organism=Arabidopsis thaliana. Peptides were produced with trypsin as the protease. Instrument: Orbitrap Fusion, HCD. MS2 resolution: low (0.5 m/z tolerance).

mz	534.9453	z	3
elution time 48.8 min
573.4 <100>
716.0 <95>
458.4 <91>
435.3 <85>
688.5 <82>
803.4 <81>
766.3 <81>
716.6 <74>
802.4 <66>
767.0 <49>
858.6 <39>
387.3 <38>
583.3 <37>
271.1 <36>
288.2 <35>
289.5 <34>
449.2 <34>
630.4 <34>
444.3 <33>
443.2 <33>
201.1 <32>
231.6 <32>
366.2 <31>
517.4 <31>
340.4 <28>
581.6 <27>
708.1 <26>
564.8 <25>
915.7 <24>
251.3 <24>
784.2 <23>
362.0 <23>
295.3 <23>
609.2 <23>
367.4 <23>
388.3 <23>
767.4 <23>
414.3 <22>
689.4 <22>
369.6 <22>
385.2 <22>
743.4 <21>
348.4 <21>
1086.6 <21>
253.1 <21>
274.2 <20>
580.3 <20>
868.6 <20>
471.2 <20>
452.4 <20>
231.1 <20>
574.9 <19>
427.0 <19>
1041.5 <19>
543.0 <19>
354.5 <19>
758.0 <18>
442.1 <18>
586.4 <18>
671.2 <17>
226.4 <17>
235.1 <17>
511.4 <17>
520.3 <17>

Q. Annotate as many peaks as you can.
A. {"y2": 288.2, "y3": 387.3, "b4": 443.2, "y4": 458.4, "y5": 573.4, "y6": 688.5, "y6 isotope": 689.4, "y12^2": 716.0, "y13^2": 766.3, "b7": 802.4, "b8": 915.7}

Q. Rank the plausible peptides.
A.
- ATNRPFDLDDAVIR (confidence 99%)

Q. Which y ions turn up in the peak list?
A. y2, y3, y4, y5, y6, y12 and y13.